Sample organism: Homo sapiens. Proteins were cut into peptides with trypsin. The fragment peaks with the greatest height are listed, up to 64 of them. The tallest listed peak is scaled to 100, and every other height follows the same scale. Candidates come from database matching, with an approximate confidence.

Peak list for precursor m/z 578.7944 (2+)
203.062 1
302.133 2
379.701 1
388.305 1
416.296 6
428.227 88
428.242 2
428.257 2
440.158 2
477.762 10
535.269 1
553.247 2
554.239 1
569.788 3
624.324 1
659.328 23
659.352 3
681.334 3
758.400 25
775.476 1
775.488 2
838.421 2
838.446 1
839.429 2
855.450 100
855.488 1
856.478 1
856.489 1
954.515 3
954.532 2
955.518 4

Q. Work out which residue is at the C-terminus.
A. R = arginine.

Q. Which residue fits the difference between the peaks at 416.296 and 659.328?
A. The gap amounts to 243.032; the matching residue is tyrosine (Y) with phosphorylation at residue mass 243.030.

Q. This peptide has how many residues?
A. It contains 9 residues.

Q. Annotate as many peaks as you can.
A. y3 +LKR = 416.296, y4 +Y[Phospho] = 659.328, y5 +V = 758.400, y5^2 = 379.701, y6 +P = 855.450, y6^2 = 428.227, y7 +V = 954.515, y7^2 = 477.762, y8^2 +D = 535.269, b3 +SDV = 302.133, y6-17 = 838.421, precursor-18^2 = 569.788, int PVY[Phospho] = 440.158, int PVY[Phospho]LK = 681.334, y7 isotope = 955.518

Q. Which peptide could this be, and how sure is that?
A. SDVPVY[Phospho]LKR (0.99)

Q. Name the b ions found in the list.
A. b3.

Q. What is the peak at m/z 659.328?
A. m/z: 659.328 | Ion: y4 | Description: the last 4 residues (YLKR), charge 1+

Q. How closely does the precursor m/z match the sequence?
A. Calculation gives m/z 578.7917, hence an error of +4.6 ppm.